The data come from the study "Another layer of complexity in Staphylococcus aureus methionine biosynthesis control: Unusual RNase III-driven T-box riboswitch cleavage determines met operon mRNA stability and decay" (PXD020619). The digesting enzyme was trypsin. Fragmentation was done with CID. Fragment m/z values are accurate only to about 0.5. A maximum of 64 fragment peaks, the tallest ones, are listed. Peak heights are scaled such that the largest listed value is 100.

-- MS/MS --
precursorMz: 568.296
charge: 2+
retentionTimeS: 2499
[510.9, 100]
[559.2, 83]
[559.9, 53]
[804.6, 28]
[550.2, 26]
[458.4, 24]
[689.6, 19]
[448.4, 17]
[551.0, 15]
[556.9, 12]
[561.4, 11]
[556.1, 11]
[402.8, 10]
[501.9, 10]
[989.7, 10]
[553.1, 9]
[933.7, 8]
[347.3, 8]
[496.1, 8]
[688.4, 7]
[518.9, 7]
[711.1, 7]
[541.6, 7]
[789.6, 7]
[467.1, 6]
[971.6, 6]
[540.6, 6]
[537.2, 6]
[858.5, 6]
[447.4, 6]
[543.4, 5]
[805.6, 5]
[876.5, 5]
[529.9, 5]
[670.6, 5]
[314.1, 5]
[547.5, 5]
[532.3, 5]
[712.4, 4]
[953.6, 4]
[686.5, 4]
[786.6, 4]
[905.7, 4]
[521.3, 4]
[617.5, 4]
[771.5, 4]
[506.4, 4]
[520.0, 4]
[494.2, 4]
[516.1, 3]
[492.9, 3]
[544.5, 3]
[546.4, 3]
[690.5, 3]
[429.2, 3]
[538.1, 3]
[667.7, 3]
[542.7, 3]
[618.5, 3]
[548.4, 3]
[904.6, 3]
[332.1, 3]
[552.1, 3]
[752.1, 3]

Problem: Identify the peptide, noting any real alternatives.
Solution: {"DSEDKLTSIK": "very strong, 99%"}

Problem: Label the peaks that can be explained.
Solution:
mz,ion
347.3,y3
448.4,y4
561.4,y5
689.6,y6
804.6,y7
402.8,y7^2
933.7,y8
510.9,y9^2
447.4,b4
688.4,b6
789.6,b7
876.5,b8
989.7,b9
543.4,y5-H2O
786.6,y7-H2O
458.4,y8-H2O^2
501.9,y9-H2O^2
429.2,b4-H2O
771.5,b7-H2O
858.5,b8-H2O
971.6,b9-H2O
559.2,precursor-H2O^2
690.5,y6 M+1
805.6,y7 M+1

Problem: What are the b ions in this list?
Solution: b4, b6, b7, b8 and b9.

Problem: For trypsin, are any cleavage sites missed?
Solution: The enzyme failed to cut after K5, giving a count of 1.

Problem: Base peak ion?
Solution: It is y9^2 at m/z 510.9: the last 9 residues (SEDKLTSIK), charge 2+.